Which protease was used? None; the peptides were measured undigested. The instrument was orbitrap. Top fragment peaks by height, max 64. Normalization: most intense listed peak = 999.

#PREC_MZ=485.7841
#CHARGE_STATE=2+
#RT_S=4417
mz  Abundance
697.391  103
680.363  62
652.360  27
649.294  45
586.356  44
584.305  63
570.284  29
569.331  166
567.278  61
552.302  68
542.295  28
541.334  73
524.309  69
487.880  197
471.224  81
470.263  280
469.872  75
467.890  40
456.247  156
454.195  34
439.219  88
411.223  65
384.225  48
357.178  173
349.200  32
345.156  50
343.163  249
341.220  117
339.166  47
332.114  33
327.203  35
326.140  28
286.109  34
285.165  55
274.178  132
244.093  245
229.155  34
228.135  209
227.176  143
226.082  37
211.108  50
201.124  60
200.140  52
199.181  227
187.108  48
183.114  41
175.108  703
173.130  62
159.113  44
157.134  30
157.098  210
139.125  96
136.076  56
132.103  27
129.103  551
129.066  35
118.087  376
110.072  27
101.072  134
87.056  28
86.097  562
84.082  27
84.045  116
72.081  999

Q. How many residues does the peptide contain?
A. 9 amino acid residues.

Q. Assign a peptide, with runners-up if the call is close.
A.
1. ILNEVQVGV: 0.99

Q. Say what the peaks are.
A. 72.081 immonium V, 84.045 immonium E-H2O, 86.097 immonium L/I, 87.056 immonium N, 101.072 immonium Q, 118.087 y1, 157.098 y2-H2O, 175.108 y2, 199.181 a2, 200.140 internal-LN-CO, 226.082 internal-NE-H2O, 227.176 b2, 228.135 internal-LN, 244.093 internal-NE, 274.178 y3, 327.203 internal-VQV, 339.166 internal-LNE-H2O, 341.220 b3, 343.163 internal-NEV, 357.178 internal-LNE, 384.225 y4-H2O, 456.247 internal-LNEV, 470.263 b4, 471.224 internal-NEVQ, 541.334 a5, 552.302 b5-NH3, 569.331 b5, 680.363 b6-NH3, 697.391 b6

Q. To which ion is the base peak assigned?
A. At m/z 72.081: immonium V, corresponding to the immonium ion of valine.

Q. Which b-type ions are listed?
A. b2, b3, b4, b5 and b6.